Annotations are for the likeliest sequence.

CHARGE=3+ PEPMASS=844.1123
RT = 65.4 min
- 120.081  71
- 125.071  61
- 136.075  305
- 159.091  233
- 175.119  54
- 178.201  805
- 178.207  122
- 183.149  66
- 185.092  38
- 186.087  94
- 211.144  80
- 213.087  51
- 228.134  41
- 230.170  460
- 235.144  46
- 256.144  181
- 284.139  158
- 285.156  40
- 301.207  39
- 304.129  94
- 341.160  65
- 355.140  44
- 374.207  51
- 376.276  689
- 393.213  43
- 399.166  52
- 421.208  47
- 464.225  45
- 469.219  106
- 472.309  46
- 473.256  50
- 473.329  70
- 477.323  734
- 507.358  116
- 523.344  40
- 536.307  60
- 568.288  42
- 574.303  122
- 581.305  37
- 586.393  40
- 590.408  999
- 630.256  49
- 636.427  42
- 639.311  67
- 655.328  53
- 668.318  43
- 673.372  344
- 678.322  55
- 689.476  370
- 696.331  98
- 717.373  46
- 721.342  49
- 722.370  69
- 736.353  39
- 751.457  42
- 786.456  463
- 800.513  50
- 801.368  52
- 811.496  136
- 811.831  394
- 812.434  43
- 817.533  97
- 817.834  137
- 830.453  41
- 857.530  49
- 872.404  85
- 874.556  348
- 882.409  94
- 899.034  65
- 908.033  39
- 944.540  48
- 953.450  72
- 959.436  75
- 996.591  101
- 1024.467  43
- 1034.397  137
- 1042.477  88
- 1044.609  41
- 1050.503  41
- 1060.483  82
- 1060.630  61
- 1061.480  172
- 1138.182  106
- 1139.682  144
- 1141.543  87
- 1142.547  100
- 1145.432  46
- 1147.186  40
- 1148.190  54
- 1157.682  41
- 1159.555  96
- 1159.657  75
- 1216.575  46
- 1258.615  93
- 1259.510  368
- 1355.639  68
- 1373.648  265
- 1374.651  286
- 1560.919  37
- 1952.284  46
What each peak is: y1 +K[TMT6plex] 376.28, y2 +T 477.32, y3 +L 590.41, y4 +V 689.48, y5 +Q 817.53, y6 +G 874.56, y7 +W 1060.63, y8 +P 1157.68, y12 2+ 786.46, b4 421.21, b6 +AW 678.32, b8 +GH 872.40, b9 +S 959.44, b10 +T 1060.48, b11 +V 1159.56, b12 +V 1258.62, b13 +D 1373.65, y5-NH3 800.51, y6-NH3 857.53, y8-H2O 1139.68, b3-H2O 304.13, b10-H2O 1042.48, b11-H2O 1141.54, b13-H2O 1355.64, a4 393.21, internal DP-CO 185.09, internal GQ 186.09, internal DP 213.09, internal QV 228.13, internal PW-CO 256.14, internal PW 284.14, internal GQV 285.16, internal PWG 341.16, internal DPW 399.17, internal PWGQ 469.22, internal PWGQV 568.29, immonium Y 136.08, immonium W 159.09, cleaved tag 230.17, b11-H2O iso1 1142.55, b13 iso1 1374.65
Possible peptides:
  ASYVAWGHSTVVDPWGQVLTK[TMT6plex], probability 99%
Molecular formula: C115[13C]4H177N28[15N]O32; Precursor mass error: -2.7 ppm; Matched intensity: 58%; Bond coverage: 15 of 20; Protein: Omega-amidase NIT2 (Nit2, Q9JHW2); Location: 214-234; Species: Mus musculus; Measured neutral mass: 2529.315 Da; Stretches of unproven order: A1-V4, A5-W6, G7-H8

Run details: Species: Mus musculus. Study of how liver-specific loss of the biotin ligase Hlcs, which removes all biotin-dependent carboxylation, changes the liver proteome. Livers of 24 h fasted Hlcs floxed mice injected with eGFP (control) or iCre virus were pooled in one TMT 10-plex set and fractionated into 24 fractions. Sample details: run type: fraction series; material: liver; genotype: Hlcs floxed; time: 24 h fasted; tmt mix: eGFP-injected control and iCre-injected Hlcs liver knockout; fraction: 7. Proteins were subjected to digestion with trypsin. Instrument used: Orbitrap Fusion Lumos. Fragmentation used: HCD.